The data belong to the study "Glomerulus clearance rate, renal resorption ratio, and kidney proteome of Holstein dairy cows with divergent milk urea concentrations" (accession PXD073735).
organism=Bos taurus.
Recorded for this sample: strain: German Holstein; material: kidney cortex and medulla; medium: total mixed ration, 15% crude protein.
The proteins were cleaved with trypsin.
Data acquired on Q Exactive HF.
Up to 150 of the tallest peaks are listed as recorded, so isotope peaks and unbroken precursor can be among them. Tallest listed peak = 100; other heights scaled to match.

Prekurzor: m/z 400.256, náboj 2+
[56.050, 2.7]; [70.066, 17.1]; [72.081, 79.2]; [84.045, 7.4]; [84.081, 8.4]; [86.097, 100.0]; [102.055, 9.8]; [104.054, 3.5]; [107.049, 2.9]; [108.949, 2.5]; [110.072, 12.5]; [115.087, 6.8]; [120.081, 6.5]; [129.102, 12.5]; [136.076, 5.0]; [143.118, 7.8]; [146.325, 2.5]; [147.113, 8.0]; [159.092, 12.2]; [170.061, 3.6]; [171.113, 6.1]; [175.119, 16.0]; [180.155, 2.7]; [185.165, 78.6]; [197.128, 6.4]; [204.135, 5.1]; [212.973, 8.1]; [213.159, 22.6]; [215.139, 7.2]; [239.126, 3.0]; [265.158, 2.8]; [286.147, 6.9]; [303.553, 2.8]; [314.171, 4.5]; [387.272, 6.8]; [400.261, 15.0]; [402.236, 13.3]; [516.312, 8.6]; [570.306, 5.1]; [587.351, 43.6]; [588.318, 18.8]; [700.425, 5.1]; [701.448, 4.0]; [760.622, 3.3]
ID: VLAELVR (very likely)
Formula: C36H66N10O10
Calculated mass: 798.4963 Da
Cleavages seen: 4 of 6
Observed mass: 798.497 Da
Peaks accounted for: Imm-V 72.081, Imm-E-H2O 84.045, Imm-L/I 86.097, Imm-E 102.055, y1 175.119, a2 185.165, b2 213.159, LAE internal 314.171, y3 387.272, y4 516.312, y5 587.351